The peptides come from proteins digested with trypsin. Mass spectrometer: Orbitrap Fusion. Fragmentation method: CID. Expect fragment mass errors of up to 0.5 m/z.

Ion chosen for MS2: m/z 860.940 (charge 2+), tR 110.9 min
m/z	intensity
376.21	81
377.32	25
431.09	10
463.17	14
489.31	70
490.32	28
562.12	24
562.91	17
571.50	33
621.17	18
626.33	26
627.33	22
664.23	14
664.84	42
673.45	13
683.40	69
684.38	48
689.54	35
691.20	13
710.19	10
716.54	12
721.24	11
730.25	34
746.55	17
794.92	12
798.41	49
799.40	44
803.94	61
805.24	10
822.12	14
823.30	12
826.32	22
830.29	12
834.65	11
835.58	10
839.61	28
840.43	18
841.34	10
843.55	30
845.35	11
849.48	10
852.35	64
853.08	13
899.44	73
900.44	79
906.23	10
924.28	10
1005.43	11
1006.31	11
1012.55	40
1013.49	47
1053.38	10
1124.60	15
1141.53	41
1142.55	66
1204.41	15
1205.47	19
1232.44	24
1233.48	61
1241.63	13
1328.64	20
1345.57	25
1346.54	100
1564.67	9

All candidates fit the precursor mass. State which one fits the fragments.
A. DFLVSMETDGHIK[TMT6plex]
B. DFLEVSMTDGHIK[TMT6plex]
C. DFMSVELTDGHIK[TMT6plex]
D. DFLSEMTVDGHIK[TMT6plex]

DFMSVELTDGHIK[TMT6plex], option C. Series b and y, matched ions: 12 for A, 12 for B, 16 for C and 10 for D.

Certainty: high, 99%
Assignments: 376.21 -> y1, 377.32 -> y1+i, 463.17 -> b4-H2O, 489.31 -> y2, 490.32 -> y2+i, 562.12 -> b5-H2O, 571.50 -> y8^2, 626.33 -> y3, 664.84 -> y10^2, 673.45 -> b12^2, 683.40 -> y4, 691.20 -> b6-H2O, 730.25 -> y11^2, 798.41 -> y5, 852.35 -> p-H2O^2, 899.44 -> y6, 1012.55 -> y7, 1124.60 -> y8-NH3, 1141.53 -> y8, 1232.44 -> b11, 1345.57 -> b12